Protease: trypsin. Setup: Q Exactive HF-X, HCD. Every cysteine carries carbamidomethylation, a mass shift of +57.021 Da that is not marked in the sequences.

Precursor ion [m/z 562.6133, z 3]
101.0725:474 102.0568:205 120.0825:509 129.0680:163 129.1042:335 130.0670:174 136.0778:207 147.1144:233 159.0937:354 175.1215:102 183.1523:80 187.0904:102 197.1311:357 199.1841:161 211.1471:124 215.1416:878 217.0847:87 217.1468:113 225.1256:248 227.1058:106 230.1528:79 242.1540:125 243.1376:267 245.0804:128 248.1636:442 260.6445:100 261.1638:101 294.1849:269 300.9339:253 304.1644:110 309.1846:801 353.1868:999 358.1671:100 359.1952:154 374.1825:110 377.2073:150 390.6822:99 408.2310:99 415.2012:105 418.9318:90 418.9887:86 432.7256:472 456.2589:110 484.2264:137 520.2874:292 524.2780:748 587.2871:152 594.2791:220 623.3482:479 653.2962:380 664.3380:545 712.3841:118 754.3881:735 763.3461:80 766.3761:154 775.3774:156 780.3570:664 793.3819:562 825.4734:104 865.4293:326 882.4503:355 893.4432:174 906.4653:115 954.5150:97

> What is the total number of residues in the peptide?
The peptide is 14 residues long.

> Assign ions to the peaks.
147.1144 -> y1 +K, 294.1849 -> y2 +F, 520.2874 -> y4 +PE, 260.6445 -> y4(2+), 304.1644 -> y5(2+) +S, 664.3380 -> y6 +G, 793.3819 -> y7 +E, 906.4653 -> y8 +I, 594.2791 -> b5, 780.3570 -> b6 +W, 390.6822 -> b6(2+), 893.4432 -> b7 +I, 129.1042 -> y1-18, 775.3774 -> y7-18, 102.0568 -> imm. E, 120.0825 -> imm. F, 136.0778 -> imm. Y, 159.0937 -> imm. W

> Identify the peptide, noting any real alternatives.
KMNYGWIEGSPEFK, 99%
Likely also present: ELQMVFETK [z=2] - 243.1376 -> b2, 248.1636 -> y2, 377.2073 -> y3, 524.2780 -> y4, 623.3482 -> y5, 754.3881 -> y6, 882.4503 -> y7